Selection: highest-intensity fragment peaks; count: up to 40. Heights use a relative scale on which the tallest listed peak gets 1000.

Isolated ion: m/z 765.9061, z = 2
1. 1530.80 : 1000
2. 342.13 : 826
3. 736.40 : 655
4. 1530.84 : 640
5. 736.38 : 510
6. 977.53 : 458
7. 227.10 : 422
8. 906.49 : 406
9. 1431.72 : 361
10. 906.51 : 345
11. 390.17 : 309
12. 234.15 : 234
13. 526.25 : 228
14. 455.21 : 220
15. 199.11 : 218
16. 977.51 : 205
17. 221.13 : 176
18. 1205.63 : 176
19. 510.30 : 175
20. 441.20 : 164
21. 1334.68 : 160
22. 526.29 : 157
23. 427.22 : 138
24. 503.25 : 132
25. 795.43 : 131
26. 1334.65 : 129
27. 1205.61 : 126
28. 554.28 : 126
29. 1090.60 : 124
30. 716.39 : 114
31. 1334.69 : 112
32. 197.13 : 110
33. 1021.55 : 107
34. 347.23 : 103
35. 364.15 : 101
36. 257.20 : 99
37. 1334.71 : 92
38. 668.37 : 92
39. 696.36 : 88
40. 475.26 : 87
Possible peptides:
#1 VPEDLAGLPEYLSK (prob. 0.99)
Elemental formula: C70H111N15O23 | Calculated monoisotopic mass: 1529.7977 Da | Mass error: -0.1 ppm | Organism: Homo sapiens | Order not shown by the fragments: G7-L8, P9-E10, S13-K14
Peak labels: 1530.80 precursor; 342.13 int. PED; 736.38 y6; 977.53 y9; 906.49 y8; 1431.72 y13; 390.17 int. PEY; 234.15 y2; 526.25 int. PEDLA; 455.21 int. PEDL; 1205.63 y11; 510.30 y4; 441.20 b4; 1334.68 y12; 526.29 a5; 503.25 int. LPEY; 795.43 b8; 554.28 b5; 1090.60 y10; 197.13 b2; 347.23 y3

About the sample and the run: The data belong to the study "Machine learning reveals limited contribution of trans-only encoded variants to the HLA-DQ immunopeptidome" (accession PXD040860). Species of origin: Homo sapiens. Sample conditions: run type: fraction series; strain: IHW09090; material: HLA-homozygous B lymphoblastoid cells; medium: RPMI with 15% fetal bovine serum and sodium pyruvate; extract: HLA-DQ-bound peptides (SPVL3 antibody affinity eluate); fraction: RP-HPLC fraction 23. No protease was used to prepare these peptides. The instrument in this experiment was TripleTOF 5600.